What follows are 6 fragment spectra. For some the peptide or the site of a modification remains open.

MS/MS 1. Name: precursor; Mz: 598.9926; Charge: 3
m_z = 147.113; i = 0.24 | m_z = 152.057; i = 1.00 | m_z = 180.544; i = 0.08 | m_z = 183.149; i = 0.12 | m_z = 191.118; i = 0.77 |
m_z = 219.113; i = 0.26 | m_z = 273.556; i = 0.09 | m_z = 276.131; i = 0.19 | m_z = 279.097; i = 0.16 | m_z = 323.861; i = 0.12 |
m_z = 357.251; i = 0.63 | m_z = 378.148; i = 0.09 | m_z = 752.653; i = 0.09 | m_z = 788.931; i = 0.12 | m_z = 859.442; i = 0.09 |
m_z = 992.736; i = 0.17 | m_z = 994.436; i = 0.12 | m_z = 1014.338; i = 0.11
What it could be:
1. FAGLLEEGHEELLPIK: 90%
Interpreted peaks:
m_z = 147.113; i = 0.24; id = y1 | m_z = 152.057; i = 1.00; id = ? | m_z = 180.544; i = 0.08; id = ? | m_z = 183.149; i = 0.12; id = ? | m_z = 191.118; i = 0.77; id = a2 |
m_z = 219.113; i = 0.26; id = b2 | m_z = 273.556; i = 0.09; id = ? | m_z = 276.131; i = 0.19; id = b3 | m_z = 279.097; i = 0.16; id = ? | m_z = 323.861; i = 0.12; id = ? |
m_z = 357.251; i = 0.63; id = y3 | m_z = 378.148; i = 0.09; id = ? | m_z = 752.653; i = 0.09; id = ? | m_z = 788.931; i = 0.12; id = y14²⁺ | m_z = 859.442; i = 0.09; id = ? |
m_z = 992.736; i = 0.17; id = ? | m_z = 994.436; i = 0.12; id = ? | m_z = 1014.338; i = 0.11; id = ?

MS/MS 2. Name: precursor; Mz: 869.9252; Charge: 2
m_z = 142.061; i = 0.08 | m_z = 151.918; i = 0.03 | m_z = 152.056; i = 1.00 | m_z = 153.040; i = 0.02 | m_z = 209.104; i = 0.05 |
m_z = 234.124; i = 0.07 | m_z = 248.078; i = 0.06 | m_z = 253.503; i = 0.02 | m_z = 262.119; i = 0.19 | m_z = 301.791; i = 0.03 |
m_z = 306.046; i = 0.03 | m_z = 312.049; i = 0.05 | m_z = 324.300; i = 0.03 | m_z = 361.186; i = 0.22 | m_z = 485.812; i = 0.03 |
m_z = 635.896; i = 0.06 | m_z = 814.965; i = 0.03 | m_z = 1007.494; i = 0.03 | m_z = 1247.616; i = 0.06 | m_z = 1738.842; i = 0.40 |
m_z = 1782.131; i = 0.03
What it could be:
1. NFVMAQDTADRLTEK: 60%
Interpreted peaks:
m_z = 142.061; i = 0.08; id = ? | m_z = 151.918; i = 0.03; id = ? | m_z = 152.056; i = 1.00; id = ? | m_z = 153.040; i = 0.02; id = ? | m_z = 209.104; i = 0.05; id = ? |
m_z = 234.124; i = 0.07; id = a2 | m_z = 248.078; i = 0.06; id = ? | m_z = 253.503; i = 0.02; id = ? | m_z = 262.119; i = 0.19; id = b2 | m_z = 301.791; i = 0.03; id = ? |
m_z = 306.046; i = 0.03; id = ? | m_z = 312.049; i = 0.05; id = ? | m_z = 324.300; i = 0.03; id = ? | m_z = 361.186; i = 0.22; id = b3 | m_z = 485.812; i = 0.03; id = ? |
m_z = 635.896; i = 0.06; id = ? | m_z = 814.965; i = 0.03; id = ? | m_z = 1007.494; i = 0.03; id = ? | m_z = 1247.616; i = 0.06; id = y11 | m_z = 1738.842; i = 0.40; id = precursor |
m_z = 1782.131; i = 0.03; id = ?

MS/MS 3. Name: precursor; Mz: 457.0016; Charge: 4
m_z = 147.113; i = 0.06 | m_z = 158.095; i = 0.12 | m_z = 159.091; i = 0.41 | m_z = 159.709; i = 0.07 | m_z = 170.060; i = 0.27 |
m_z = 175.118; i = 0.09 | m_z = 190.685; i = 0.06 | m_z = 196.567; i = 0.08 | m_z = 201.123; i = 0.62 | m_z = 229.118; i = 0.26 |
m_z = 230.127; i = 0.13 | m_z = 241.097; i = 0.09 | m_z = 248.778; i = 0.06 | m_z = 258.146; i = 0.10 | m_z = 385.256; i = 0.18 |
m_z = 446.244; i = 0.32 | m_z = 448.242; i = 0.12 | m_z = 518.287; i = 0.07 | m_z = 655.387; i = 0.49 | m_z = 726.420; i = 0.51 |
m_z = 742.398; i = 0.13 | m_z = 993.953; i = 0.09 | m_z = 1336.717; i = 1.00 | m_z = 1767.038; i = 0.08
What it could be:
1. LDIFPDSLRHIIEEK: 90%
Interpreted peaks:
m_z = 147.113; i = 0.06; id = y1 | m_z = 158.095; i = 0.12; id = ? | m_z = 159.091; i = 0.41; id = ? | m_z = 159.709; i = 0.07; id = ? | m_z = 170.060; i = 0.27; id = ? |
m_z = 175.118; i = 0.09; id = ? | m_z = 190.685; i = 0.06; id = ? | m_z = 196.567; i = 0.08; id = ? | m_z = 201.123; i = 0.62; id = a2 | m_z = 229.118; i = 0.26; id = b2 |
m_z = 230.127; i = 0.13; id = ? | m_z = 241.097; i = 0.09; id = ? | m_z = 248.778; i = 0.06; id = ? | m_z = 258.146; i = 0.10; id = y2-H2O | m_z = 385.256; i = 0.18; id = ? |
m_z = 446.244; i = 0.32; id = y11³⁺ | m_z = 448.242; i = 0.12; id = ? | m_z = 518.287; i = 0.07; id = y4 | m_z = 655.387; i = 0.49; id = ? | m_z = 726.420; i = 0.51; id = ? |
m_z = 742.398; i = 0.13; id = y12²⁺ | m_z = 993.953; i = 0.09; id = ? | m_z = 1336.717; i = 1.00; id = y11 | m_z = 1767.038; i = 0.08; id = ?

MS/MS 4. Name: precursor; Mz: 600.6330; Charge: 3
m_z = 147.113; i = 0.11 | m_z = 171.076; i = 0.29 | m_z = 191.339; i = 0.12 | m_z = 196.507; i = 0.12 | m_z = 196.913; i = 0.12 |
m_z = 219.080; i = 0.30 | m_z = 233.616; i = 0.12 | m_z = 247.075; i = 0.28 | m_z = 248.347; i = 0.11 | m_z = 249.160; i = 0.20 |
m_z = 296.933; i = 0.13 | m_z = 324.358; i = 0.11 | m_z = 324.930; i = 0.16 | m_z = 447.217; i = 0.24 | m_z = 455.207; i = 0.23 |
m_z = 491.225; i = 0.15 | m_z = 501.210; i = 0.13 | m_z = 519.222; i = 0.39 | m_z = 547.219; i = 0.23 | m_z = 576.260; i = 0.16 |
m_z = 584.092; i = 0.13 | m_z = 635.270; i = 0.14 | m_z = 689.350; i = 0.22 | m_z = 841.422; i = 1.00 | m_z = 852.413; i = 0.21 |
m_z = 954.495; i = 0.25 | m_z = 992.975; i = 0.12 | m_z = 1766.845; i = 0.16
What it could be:
1. LWDGYSLLYIEGNEK: 90%
Interpreted peaks:
m_z = 147.113; i = 0.11; id = y1 | m_z = 171.076; i = 0.29; id = ? | m_z = 191.339; i = 0.12; id = ? | m_z = 196.507; i = 0.12; id = ? | m_z = 196.913; i = 0.12; id = ? |
m_z = 219.080; i = 0.30; id = ? | m_z = 233.616; i = 0.12; id = ? | m_z = 247.075; i = 0.28; id = ? | m_z = 248.347; i = 0.11; id = ? | m_z = 249.160; i = 0.20; id = ? |
m_z = 296.933; i = 0.13; id = ? | m_z = 324.358; i = 0.11; id = ? | m_z = 324.930; i = 0.16; id = ? | m_z = 447.217; i = 0.24; id = y4 | m_z = 455.207; i = 0.23; id = ? |
m_z = 491.225; i = 0.15; id = ? | m_z = 501.210; i = 0.13; id = ? | m_z = 519.222; i = 0.39; id = ? | m_z = 547.219; i = 0.23; id = ? | m_z = 576.260; i = 0.16; id = y5 |
m_z = 584.092; i = 0.13; id = ? | m_z = 635.270; i = 0.14; id = b5 | m_z = 689.350; i = 0.22; id = y6 | m_z = 841.422; i = 1.00; id = ? | m_z = 852.413; i = 0.21; id = y7 |
m_z = 954.495; i = 0.25; id = ? | m_z = 992.975; i = 0.12; id = ? | m_z = 1766.845; i = 0.16; id = ?

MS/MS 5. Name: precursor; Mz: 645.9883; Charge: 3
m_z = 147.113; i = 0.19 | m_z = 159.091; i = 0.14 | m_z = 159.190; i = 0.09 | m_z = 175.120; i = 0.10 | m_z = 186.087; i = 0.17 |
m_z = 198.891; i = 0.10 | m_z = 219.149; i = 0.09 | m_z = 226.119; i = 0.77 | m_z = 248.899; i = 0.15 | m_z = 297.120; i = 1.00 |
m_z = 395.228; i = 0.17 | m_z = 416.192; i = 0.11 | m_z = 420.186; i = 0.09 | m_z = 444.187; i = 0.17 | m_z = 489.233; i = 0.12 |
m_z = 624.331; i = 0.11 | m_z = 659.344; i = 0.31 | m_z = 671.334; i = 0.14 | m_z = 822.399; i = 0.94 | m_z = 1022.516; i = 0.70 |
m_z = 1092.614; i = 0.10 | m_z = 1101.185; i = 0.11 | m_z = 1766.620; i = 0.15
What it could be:
1. EGQFVQPQTVYTYTFK: 90%
Interpreted peaks:
m_z = 147.113; i = 0.19; id = y1 | m_z = 159.091; i = 0.14; id = ? | m_z = 159.190; i = 0.09; id = ? | m_z = 175.120; i = 0.10; id = ? | m_z = 186.087; i = 0.17; id = int. GQ |
m_z = 198.891; i = 0.10; id = ? | m_z = 219.149; i = 0.09; id = ? | m_z = 226.119; i = 0.77; id = int. QP | m_z = 248.899; i = 0.15; id = ? | m_z = 297.120; i = 1.00; id = b3-H2O |
m_z = 395.228; i = 0.17; id = y3 | m_z = 416.192; i = 0.11; id = ? | m_z = 420.186; i = 0.09; id = ? | m_z = 444.187; i = 0.17; id = b4-H2O | m_z = 489.233; i = 0.12; id = ? |
m_z = 624.331; i = 0.11; id = ? | m_z = 659.344; i = 0.31; id = y5 | m_z = 671.334; i = 0.14; id = ? | m_z = 822.399; i = 0.94; id = y6 | m_z = 1022.516; i = 0.70; id = y8 |
m_z = 1092.614; i = 0.10; id = ? | m_z = 1101.185; i = 0.11; id = ? | m_z = 1766.620; i = 0.15; id = ?

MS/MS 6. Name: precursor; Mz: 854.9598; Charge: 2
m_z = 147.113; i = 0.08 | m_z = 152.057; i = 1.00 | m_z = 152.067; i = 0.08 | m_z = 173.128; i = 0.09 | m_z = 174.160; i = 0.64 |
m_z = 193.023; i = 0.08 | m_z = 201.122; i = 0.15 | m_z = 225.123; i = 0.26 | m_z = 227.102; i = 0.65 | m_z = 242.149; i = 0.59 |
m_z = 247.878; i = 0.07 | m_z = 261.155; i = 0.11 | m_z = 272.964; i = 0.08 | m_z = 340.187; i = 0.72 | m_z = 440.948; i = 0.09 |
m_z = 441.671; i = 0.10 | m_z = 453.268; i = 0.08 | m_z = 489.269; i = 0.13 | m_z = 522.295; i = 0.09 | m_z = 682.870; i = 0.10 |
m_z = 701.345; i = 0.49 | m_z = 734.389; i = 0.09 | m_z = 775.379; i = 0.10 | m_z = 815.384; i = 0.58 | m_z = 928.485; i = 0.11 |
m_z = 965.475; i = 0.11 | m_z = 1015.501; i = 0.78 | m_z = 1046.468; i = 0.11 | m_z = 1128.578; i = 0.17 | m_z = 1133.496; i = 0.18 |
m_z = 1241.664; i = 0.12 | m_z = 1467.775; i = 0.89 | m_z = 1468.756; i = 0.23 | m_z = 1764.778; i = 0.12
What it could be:
1. IQPELISLNPDDINK: 99%
Interpreted peaks:
m_z = 147.113; i = 0.08; id = y1 | m_z = 152.057; i = 1.00; id = ? | m_z = 152.067; i = 0.08; id = ? | m_z = 173.128; i = 0.09; id = int. IS-CO | m_z = 174.160; i = 0.64; id = ? |
m_z = 193.023; i = 0.08; id = ? | m_z = 201.122; i = 0.15; id = int. IS | m_z = 225.123; i = 0.26; id = b2-NH3 | m_z = 227.102; i = 0.65; id = int. PE | m_z = 242.149; i = 0.59; id = b2 |
m_z = 247.878; i = 0.07; id = ? | m_z = 261.155; i = 0.11; id = y2 | m_z = 272.964; i = 0.08; id = ? | m_z = 340.187; i = 0.72; id = int. PEL | m_z = 440.948; i = 0.09; id = ? |
m_z = 441.671; i = 0.10; id = ? | m_z = 453.268; i = 0.08; id = int. PELI | m_z = 489.269; i = 0.13; id = y4 | m_z = 522.295; i = 0.09; id = ? | m_z = 682.870; i = 0.10; id = ? |
m_z = 701.345; i = 0.49; id = y6 | m_z = 734.389; i = 0.09; id = y13²⁺ | m_z = 775.379; i = 0.10; id = ? | m_z = 815.384; i = 0.58; id = y7 | m_z = 928.485; i = 0.11; id = y8 |
m_z = 965.475; i = 0.11; id = ? | m_z = 1015.501; i = 0.78; id = y9 | m_z = 1046.468; i = 0.11; id = ? | m_z = 1128.578; i = 0.17; id = y10 | m_z = 1133.496; i = 0.18; id = ? |
m_z = 1241.664; i = 0.12; id = y11 | m_z = 1467.775; i = 0.89; id = y13 | m_z = 1468.756; i = 0.23; id = ? | m_z = 1764.778; i = 0.12; id = ?

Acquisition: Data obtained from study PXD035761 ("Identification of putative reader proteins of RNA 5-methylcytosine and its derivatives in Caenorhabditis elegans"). Sample: Caenorhabditis elegans. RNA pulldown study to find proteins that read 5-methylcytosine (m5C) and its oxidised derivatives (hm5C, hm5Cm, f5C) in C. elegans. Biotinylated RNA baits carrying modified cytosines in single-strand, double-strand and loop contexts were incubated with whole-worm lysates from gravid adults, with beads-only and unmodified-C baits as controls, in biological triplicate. Protease: trypsin. Spectra were acquired on Q Exactive. Fragments with a clear isotope pattern were recalculated as singly charged ions.